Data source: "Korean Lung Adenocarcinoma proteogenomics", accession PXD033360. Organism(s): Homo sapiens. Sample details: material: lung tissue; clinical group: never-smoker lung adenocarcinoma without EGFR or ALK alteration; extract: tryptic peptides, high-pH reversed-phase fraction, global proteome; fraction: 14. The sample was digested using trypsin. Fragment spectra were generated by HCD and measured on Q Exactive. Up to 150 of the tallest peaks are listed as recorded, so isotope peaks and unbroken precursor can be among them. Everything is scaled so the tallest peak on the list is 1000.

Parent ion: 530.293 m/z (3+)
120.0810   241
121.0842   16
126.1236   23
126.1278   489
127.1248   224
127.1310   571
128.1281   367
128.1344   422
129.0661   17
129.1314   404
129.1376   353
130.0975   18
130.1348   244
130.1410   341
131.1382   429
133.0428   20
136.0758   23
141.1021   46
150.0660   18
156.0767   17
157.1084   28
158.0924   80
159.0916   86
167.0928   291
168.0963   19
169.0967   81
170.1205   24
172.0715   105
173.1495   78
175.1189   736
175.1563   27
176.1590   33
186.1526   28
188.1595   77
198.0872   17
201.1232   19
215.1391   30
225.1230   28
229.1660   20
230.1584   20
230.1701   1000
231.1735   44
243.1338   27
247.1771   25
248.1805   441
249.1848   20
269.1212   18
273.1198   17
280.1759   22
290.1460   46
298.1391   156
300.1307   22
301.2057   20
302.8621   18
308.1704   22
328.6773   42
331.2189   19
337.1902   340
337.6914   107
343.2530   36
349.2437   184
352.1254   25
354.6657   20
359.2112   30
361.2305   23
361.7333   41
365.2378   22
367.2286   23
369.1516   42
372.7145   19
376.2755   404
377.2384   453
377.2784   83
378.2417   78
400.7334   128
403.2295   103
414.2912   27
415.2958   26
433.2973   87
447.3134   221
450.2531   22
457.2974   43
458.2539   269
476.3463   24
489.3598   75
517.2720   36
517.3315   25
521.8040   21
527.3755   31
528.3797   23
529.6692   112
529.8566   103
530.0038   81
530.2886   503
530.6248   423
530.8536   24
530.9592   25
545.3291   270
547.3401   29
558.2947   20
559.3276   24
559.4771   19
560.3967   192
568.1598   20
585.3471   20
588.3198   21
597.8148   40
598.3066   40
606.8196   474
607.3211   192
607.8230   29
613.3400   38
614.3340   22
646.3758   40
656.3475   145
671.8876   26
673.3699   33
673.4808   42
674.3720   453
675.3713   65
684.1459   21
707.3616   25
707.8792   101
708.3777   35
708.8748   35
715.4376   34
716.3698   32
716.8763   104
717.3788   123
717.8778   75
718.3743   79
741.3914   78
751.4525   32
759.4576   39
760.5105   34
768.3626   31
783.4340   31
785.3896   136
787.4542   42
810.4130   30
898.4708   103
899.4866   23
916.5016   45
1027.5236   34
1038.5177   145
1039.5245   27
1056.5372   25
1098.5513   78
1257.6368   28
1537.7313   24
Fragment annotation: 175.1189 y1 +R | 290.1460 y2 +D | 403.2295 y3 +I | 559.3276 y4 +R | 673.3699 y5 +N | 337.1902 y5++ | 458.2539 y7++ +LE | 558.2947 y9++ +AE | 606.8196 y10++ +P | 377.2384 b1 +[TMT6plex]-F | 545.3291 b3 +PA | 674.3720 b4 +E | 787.4542 b5 +L | 916.5016 b6 +E | 707.8792 b10++ | 157.1084 y1-H2O | 158.0924 y1-NH3 | 273.1198 y2-NH3 | 328.6773 y5-NH3++ | 785.3896 y6-NH3 | 1027.5236 y8-NH3 | 1098.5513 y9-NH3 | 597.8148 y10-H2O++ | 598.3066 y10-NH3++ | 349.2437 a1 | 517.3315 a3 | 646.3758 a4 | 759.4576 a5 | 530.2886 p+++ | 141.1021 internal PA-CO | 169.0967 internal PA | 215.1391 internal EL-CO | 225.1230 internal EL-H2O | 243.1338 internal EL | 298.1391 internal PAE | 120.0810 immonium F | 230.1701 intact tag | 126.1236 reporter | 126.1278 reporter | 127.1248 reporter | 127.1310 reporter | 128.1281 reporter | 128.1344 reporter | 129.1314 reporter | 129.1376 reporter | 130.1348 reporter | 130.1410 reporter | 131.1382 reporter | 121.0842 immonium F isotope | 231.1735 intact tag isotope | 337.6914 y5++ isotope | 378.2417 b1 isotope | 530.6248 p+++ isotope | 530.9592 p+++ 2nd isotope | 607.3211 y10++ isotope | 607.8230 y10++ 2nd isotope | 675.3713 b4 isotope | 708.3777 b10++ isotope | 708.8748 b10++ 2nd isotope
What it could be:
1. [TMT6plex]-FPAELENRIDR: secure, 99%
PTMs: a TMT 6/10/11-plex tag on the N-terminus
Molecular formula: C67[13C]4H114N19[15N]O21
Calculated mass: 1587.8572 Da
Bonds covered: 10 of 10
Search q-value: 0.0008
Protein's organism: Homo sapiens
Order not fixed by the main ion series: none